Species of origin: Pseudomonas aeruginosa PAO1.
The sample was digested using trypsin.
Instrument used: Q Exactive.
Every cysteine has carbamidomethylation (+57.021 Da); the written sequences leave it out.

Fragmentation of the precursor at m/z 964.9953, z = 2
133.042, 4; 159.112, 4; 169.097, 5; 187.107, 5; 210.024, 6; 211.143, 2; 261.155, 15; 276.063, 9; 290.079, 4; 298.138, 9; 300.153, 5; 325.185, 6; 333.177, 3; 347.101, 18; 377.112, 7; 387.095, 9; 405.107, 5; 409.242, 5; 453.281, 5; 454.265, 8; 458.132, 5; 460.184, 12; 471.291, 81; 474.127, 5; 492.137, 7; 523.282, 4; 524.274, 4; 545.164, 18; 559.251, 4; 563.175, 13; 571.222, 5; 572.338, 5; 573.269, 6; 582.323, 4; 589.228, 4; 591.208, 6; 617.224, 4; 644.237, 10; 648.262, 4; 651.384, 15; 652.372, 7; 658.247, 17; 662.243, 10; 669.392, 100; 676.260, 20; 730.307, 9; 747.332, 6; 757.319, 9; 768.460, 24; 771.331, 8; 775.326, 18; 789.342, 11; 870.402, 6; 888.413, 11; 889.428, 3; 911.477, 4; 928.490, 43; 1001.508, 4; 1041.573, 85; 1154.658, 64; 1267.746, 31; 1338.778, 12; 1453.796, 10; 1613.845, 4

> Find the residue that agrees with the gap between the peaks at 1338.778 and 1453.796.
A difference of 115.018 is observed; it matches aspartate (D), residue mass 115.027.

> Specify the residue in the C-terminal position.
K = lysine.

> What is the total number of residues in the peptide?
Residue count: 17.

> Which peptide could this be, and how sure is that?
VSECDALILCVPTPLNK
Assignment confidence: very high
Other contenders: none

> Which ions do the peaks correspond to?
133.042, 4 Imm-C(cam); 159.112, 4 a_2; 169.097, 5 b_2-H2O; 187.107, 5 b_2; 210.024, 6 n/a; 211.143, 2 int PL; 261.155, 15 y_2; 276.063, 9 int CD; 290.079, 4 int EC; 298.138, 9 b_3-H2O; 300.153, 5 int DAL; 325.185, 6 int PLN; 333.177, 3 n/a; 347.101, 18 int CDA; 377.112, 7 int SEC; 387.095, 9 int ECD-H2O; 405.107, 5 int ECD; 409.242, 5 int PTPL; 453.281, 5 y_4-H2O; 454.265, 8 y_4-NH3; 458.132, 5 n/a; 460.184, 12 int CDAL; 471.291, 81 y_4; 474.127, 5 n/a; 492.137, 7 int SECD; 523.282, 4 n/a; 524.274, 4 n/a; 545.164, 18 n/a; 559.251, 4 n/a; 563.175, 13 n/a; 571.222, 5 n/a; 572.338, 5 y_5; 573.269, 6 n/a; 582.323, 4 n/a; 589.228, 4 n/a; 591.208, 6 b_5; 617.224, 4 n/a; 644.237, 10 b_6-H2O; 648.262, 4 n/a; 651.384, 15 y_6-H2O; 652.372, 7 y_6-NH3; 658.247, 17 n/a; 662.243, 10 b_6; 669.392, 100 y_6; 676.260, 20 n/a; 730.307, 9 n/a; 747.332, 6 a_7; 757.319, 9 b_7-H2O; 768.460, 24 y_7; 771.331, 8 n/a; 775.326, 18 b_7; 789.342, 11 n/a; 870.402, 6 b_8-H2O; 888.413, 11 b_8; 889.428, 3 n/a; 911.477, 4 n/a; 928.490, 43 y_8; 1001.508, 4 n/a; 1041.573, 85 y_9; 1154.658, 64 y_10; 1267.746, 31 y_11; 1338.778, 12 y_12; 1453.796, 10 y_13; 1613.845, 4 y_14